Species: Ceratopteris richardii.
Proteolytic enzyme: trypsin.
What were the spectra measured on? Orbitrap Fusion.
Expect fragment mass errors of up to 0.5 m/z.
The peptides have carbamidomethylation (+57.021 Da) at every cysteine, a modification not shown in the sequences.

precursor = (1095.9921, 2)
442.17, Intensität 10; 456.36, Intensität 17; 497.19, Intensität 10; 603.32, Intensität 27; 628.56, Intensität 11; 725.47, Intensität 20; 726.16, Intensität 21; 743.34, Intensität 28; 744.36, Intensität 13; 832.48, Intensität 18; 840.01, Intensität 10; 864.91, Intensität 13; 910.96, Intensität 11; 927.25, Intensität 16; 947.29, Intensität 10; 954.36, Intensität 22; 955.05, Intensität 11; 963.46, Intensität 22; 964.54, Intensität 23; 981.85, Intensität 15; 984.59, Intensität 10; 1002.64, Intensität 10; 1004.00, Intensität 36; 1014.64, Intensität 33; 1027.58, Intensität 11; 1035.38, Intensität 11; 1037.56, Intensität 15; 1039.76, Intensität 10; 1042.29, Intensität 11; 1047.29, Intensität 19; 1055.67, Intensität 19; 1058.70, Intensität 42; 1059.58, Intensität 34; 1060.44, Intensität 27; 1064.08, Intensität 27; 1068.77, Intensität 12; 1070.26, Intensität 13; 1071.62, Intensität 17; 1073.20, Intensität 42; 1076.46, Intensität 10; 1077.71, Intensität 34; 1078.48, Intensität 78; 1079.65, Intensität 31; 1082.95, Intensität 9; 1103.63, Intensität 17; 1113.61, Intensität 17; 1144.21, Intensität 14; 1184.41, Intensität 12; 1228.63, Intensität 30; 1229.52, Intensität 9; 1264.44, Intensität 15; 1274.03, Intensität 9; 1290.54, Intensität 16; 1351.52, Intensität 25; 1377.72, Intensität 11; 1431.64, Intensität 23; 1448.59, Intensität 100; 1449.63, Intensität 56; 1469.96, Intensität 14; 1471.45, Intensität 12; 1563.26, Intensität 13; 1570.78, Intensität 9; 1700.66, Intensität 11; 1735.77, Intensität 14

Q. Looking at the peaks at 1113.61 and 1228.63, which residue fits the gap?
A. gap=115.02; residue=aspartate (D); residue mass=115.03

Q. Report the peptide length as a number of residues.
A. The peptide is 19 residues long.

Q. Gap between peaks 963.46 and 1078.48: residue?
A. The distance between the peaks is 115.02, which fits the residue mass of aspartate (D), 115.03.

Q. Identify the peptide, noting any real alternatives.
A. IAVTDENPSWDMQTM[Oxidation]PSPR
Probability correct: 0.99
Alternative assignments: none

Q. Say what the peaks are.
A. y4 at 456.36, y5 at 603.32, y7 at 832.48, y8 at 963.46, y9 at 1078.48, y10 at 1264.44, y11 at 1351.52, y12 at 1448.59, y16^2 at 954.36, y17^2 at 1004.00, y18^2 at 1039.76, b7 at 743.34, b10 at 1113.61, b11 at 1228.63, b15 at 1735.77, y12-NH3 at 1431.64, b14-H2O at 1570.78, b7 iso1 at 744.36, y9 iso1 at 1079.65, b11 iso1 at 1229.52, y12 iso1 at 1449.63

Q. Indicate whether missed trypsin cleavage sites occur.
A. There are none.

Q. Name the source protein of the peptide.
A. Galactose oxidase (KP509_29G012300, A0A8T2R4N8), residues 308 to 326.